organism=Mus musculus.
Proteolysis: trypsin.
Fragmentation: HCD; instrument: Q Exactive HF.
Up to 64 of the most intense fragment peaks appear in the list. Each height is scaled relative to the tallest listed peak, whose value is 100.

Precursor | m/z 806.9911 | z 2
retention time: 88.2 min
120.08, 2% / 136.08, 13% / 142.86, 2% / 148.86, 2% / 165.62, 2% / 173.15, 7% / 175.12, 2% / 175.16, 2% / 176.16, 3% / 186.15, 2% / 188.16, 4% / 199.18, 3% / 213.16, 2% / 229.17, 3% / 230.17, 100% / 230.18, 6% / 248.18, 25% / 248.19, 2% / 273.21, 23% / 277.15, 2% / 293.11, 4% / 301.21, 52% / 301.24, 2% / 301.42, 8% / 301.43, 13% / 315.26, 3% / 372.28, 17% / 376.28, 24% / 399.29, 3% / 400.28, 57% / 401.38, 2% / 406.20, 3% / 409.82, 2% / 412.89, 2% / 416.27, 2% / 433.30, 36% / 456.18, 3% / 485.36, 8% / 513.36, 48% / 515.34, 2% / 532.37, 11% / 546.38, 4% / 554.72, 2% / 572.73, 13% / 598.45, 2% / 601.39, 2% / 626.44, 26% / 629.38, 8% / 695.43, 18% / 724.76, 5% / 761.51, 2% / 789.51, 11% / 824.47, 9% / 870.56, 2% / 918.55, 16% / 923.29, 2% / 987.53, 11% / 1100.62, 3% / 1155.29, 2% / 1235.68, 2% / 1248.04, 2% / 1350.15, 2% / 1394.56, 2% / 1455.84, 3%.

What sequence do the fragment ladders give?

A neutral mass of 1611.968 Da follows from the precursor at m/z 806.9911 with charge 2+.

y series read C-terminus first; origin at water plus a proton (19.018):
y1 376.28: +357.26 = K(+229.16)
y2 433.30: +57.02 = G
y3 532.37: +99.07 = V
y4 695.43: +163.06 = Y
y5 824.47: +129.04 = E
y6 987.53: +163.06 = Y
y7 1100.62: +113.09 = L/I
Last y ion to MH+: 512.35 = a stretch that the mass alone does not identify

b series, N-terminal end first, starting from the mass of a proton (1.007):
b1 301.21: +300.20 = A with the terminal +229.16
b2 400.28: +99.07 = V
b3 513.36: +113.08 = L/I
b4 626.44: +113.08 = L/I
b5 789.51: +163.07 = Y
b6 918.55: +129.04 = E

With a calculated mass of 1611.964 Da, (tmt)-AVLLYEYVGK(tmt) is the matched peptide. Note that the steps do not separate L from I.

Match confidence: 99%
Fragment ions: [(136.08, "imm Y"), (213.16, "internal-VL"), (230.17, "intact tag"), (273.21, "a1"), (277.15, "internal-LY"), (293.11, "internal-YE"), (301.21, "b1"), (372.28, "a2"), (376.28, "y1"), (400.28, "b2"), (406.20, "internal-LYE"), (416.27, "y2-17"), (433.30, "y2"), (456.18, "internal-YEY"), (485.36, "a3"), (513.36, "b3"), (515.34, "y3-17"), (532.37, "y3"), (598.45, "a4"), (626.44, "b4"), (695.43, "y4"), (761.51, "a5"), (789.51, "b5"), (824.47, "y5"), (918.55, "b6"), (987.53, "y6"), (1100.62, "y7")]